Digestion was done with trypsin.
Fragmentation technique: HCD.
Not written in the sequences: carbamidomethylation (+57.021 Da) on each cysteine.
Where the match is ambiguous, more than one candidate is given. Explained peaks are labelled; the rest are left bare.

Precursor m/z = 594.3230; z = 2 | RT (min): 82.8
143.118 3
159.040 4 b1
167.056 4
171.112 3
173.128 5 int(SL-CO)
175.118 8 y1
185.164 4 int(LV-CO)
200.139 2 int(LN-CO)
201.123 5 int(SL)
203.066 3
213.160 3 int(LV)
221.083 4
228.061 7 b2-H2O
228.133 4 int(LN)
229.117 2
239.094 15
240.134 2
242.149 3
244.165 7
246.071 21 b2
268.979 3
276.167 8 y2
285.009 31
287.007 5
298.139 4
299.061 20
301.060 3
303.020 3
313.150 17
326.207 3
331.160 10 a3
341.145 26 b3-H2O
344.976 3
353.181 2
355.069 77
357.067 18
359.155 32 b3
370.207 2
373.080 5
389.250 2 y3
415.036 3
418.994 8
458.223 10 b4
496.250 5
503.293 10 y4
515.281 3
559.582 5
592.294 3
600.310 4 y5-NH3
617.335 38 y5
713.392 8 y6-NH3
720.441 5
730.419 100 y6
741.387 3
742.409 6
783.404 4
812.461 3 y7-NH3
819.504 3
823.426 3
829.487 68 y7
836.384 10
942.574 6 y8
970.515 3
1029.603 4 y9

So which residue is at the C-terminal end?
Arginine, symbol R.

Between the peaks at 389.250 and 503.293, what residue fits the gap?
The spacing of 114.043 matches asparagine (N), whose residue mass is 114.043.

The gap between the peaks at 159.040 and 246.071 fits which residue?
Observed 87.031, residue mass 87.032, matched to serine (S).

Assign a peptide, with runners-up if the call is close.
[+43.0058]-DSLVLNNITR
Reliability: high

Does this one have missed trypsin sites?
Missed cleavages: none.